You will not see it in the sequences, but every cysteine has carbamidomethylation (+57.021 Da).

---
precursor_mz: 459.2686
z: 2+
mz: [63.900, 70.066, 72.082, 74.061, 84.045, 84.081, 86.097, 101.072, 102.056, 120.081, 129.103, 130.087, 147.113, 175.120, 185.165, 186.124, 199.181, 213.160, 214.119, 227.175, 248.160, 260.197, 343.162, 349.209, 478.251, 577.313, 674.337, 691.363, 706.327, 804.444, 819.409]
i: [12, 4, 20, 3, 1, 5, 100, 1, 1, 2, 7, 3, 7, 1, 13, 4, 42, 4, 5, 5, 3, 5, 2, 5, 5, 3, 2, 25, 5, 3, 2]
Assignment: LINVETTK (confidence 99%)
Mods: none
Monoisotopic mass: 916.5229 Da
Bond coverage: 7 of 7
Measured neutral mass: 916.523 Da
Stretches of unproven order: none
Fragment matches:
* 72.082 = immonium V
* 74.061 = immonium T
* 84.045 = immonium E-H2O
* 84.081 = immonium K-NH3
* 86.097 = immonium L/I
* 102.056 = immonium E
* 129.103 = y1-H2O+
* 130.087 = y1-NH3+
* 147.113 = y1+
* 186.124 = int NV-CO
* 199.181 = a2+
* 214.119 = int NV
* 227.175 = b2+
* 248.160 = y2+
* 343.162 = int NVE
* 349.209 = y3+
* 478.251 = y4+
* 577.313 = y5+
* 674.337 = y6-NH3+
* 691.363 = y6+
* 804.444 = y7+

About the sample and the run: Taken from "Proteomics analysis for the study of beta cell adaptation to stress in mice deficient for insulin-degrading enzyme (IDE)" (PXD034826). Origin (species): Mus musculus. The sample: strain: NOD; material: pancreatic islets. Proteins were cut into peptides with trypsin. Run on timsTOF. Charge deconvolution was applied to those fragments whose charge was readable.